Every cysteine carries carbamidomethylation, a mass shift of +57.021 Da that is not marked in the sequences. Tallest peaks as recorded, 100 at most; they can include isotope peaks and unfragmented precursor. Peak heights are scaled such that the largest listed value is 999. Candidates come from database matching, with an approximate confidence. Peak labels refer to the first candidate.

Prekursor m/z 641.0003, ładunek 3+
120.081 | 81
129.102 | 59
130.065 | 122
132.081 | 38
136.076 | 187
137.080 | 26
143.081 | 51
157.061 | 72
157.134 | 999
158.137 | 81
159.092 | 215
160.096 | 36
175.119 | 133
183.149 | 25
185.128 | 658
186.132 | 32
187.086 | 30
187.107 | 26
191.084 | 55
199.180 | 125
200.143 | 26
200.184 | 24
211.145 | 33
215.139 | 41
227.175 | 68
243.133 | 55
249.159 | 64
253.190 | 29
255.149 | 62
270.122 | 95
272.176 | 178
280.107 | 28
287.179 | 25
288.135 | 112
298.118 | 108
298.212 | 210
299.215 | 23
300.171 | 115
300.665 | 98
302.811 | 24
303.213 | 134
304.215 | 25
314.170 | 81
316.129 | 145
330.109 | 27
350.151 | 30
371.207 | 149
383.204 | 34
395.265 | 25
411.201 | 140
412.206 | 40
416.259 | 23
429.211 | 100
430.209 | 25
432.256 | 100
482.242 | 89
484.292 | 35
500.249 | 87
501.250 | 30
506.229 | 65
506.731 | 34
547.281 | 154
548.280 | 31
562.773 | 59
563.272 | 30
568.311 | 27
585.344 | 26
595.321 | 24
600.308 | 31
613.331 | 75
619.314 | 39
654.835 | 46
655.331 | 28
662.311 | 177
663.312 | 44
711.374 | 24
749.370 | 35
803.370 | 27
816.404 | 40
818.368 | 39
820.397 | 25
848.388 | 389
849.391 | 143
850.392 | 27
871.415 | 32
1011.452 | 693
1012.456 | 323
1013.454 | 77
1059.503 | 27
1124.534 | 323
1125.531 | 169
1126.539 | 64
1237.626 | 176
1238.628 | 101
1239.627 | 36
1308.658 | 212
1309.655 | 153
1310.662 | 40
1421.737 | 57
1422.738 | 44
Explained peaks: no assignments
Sequence: not identified
Neutral mass: 1919.979 Da

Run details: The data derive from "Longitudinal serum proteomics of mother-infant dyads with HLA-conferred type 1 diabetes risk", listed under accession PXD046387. The biological source of the sample is Homo sapiens. Recorded for this sample: material: cord blood serum; clinical group: HLA-conferred type 1 diabetes risk; time: birth. Proteins were digested with trypsin. Fragmentation by HCD; spectra measured on Q Exactive HF.